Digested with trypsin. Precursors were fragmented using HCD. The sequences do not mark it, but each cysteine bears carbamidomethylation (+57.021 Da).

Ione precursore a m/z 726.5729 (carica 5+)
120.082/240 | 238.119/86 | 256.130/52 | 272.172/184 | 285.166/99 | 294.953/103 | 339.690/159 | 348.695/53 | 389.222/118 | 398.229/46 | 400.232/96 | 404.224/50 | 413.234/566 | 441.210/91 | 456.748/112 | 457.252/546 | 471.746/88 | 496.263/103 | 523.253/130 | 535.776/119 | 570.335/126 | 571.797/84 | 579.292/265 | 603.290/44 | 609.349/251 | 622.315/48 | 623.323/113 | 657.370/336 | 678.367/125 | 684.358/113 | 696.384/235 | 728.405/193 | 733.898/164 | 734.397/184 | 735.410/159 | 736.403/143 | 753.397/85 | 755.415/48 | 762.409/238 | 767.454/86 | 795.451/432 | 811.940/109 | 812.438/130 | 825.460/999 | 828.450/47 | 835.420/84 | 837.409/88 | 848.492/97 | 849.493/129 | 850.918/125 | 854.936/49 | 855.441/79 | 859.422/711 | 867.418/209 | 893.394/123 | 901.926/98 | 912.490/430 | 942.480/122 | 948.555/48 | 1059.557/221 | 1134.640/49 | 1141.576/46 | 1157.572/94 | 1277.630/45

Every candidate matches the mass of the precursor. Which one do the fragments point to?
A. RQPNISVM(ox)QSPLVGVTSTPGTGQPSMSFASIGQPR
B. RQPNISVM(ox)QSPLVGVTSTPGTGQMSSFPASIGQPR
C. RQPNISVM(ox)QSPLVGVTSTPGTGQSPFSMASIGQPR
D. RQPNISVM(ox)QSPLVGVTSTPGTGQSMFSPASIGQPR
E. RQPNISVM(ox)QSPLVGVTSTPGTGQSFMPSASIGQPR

Best fit: D

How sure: 99%
Matched peaks: 120.082 (imm(F)) | 238.119 (internal TPG-H2O) | 256.130 (internal TPG) | 272.172 (y2) | 285.166 (b2) | 339.690 (b6-H2O(2+)) | 348.695 (b6(2+)) | 389.222 (b7-H2O(2+)) | 398.229 (b7(2+)) | 400.232 (y3) | 404.224 (y8-H2O(2+)) | 413.234 (y8(2+)) | 441.210 (internal PGTGQ) | 456.748 (y9(2+)) | 457.252 (y4) | 471.746 (b8(2+)) | 496.263 (b4) | 535.776 (b9(2+)) | 570.335 (y5) | 579.292 (b10(2+)) | 609.349 (b5) | 657.370 (y6) | 678.367 (b6-H2O) | 684.358 (b12(2+)) | 696.384 (b6) | 728.405 (y7) | 733.898 (b13(2+)) | 734.397 (b13(2+)+i) | 753.397 (b14-H2O(2+)) | 762.409 (b14(2+)) | 767.454 (a7) | 795.451 (b7) | 811.940 (b15(2+)) | 812.438 (b15(2+)+i) | 825.460 (y8) | 850.918 (y17-NH3(2+)) | 859.422 (y17(2+)) | 912.490 (y9) | 942.480 (b8) | 1059.557 (y10) | 1157.572 (b10) | 1277.630 (y12)